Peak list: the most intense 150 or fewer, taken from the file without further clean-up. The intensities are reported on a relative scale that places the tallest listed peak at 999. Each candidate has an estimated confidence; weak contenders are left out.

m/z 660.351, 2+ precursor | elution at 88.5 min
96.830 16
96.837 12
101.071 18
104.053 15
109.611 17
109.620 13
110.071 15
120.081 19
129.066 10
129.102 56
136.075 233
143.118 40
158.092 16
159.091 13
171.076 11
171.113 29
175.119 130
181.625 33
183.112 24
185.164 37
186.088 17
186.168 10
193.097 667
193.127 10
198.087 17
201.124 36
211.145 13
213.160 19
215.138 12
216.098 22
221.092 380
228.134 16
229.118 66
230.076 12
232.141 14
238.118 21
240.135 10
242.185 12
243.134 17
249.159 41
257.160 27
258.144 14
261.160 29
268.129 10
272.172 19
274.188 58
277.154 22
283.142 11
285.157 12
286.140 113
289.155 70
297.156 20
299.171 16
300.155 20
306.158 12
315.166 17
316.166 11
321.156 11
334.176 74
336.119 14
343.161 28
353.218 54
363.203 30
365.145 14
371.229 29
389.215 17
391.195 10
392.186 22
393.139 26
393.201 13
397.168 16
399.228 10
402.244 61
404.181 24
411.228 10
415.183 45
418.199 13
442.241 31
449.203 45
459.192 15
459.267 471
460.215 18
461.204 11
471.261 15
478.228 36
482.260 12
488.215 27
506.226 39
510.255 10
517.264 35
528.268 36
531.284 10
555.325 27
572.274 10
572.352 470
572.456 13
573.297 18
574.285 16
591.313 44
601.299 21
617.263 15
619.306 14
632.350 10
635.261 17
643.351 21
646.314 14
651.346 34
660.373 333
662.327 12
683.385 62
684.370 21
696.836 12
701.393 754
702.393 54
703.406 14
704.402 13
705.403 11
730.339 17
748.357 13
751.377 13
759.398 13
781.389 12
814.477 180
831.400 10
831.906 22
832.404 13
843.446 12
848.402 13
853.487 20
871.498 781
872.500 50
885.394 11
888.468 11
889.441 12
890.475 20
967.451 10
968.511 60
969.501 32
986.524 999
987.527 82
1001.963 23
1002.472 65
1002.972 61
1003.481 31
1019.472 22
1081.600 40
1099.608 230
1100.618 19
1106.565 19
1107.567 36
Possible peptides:
  GYLDGLEIGQVR: 99%
PTMs: none; Formula: C58H94N16O19; Calculated monoisotopic mass: 1318.6881 Da; Cleavages seen: 10 of 11; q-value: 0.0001; Protein match: ATP synthase subunit alpha, chloroplastic (atpA, P56757); Residues: 444-455; Organism: Arabidopsis thaliana; Order not fixed by the main ion series: G1-Y2
Peak identities: {"101.071": "imm Q", "136.075": "imm Y", "143.118": "internal GL-CO", "158.092": "y1-NH3", "171.113": "internal GL", "175.119": "y1", "186.088": "internal GQ", "193.097": "a2", "201.124": "internal LD-CO", "215.138": "internal LE-CO", "221.092": "b2", "228.134": "internal QV", "229.118": "internal LD", "243.134": "internal LE", "249.159": "internal YL-CO", "257.160": "y2-NH3", "274.188": "y2", "277.154": "internal YL", "285.157": "internal GQV", "286.140": "internal LDG", "299.171": "internal IGQ", "300.155": "internal GLE", "334.176": "b3", "399.228": "y7-NH3++", "402.244": "y3", "415.183": "internal DGLE", "442.241": "y4-NH3", "449.203": "b4", "459.267": "y4", "478.228": "a5", "488.215": "b5-H2O", "506.226": "b5", "555.325": "y5-NH3", "572.352": "y5", "591.313": "a6", "601.299": "b6-H2O", "619.306": "b6", "651.346": "precursor-H2O++", "683.385": "y6-H2O", "684.370": "y6-NH3", "701.393": "y6", "702.393": "y6 iso1", "730.339": "b7-H2O", "748.357": "b7", "814.477": "y7", "853.487": "y8-H2O", "871.498": "y8", "872.500": "y8 iso1", "968.511": "y9-H2O", "969.501": "y9-NH3", "986.524": "y9", "987.527": "y9 iso1", "1081.600": "y10-H2O", "1099.608": "y10", "1100.618": "y10 iso1"}

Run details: Origin (species): Arabidopsis thaliana. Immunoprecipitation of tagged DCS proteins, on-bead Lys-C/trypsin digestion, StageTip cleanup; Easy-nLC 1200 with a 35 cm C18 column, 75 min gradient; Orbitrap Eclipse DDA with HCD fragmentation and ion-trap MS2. Recorded for this sample: genotype: DCS3 overexpression (HA tag); treatment: immunoprecipitation bait DCS3 (HA tag). Peptides were produced with trypsin as the protease. These are HCD spectra.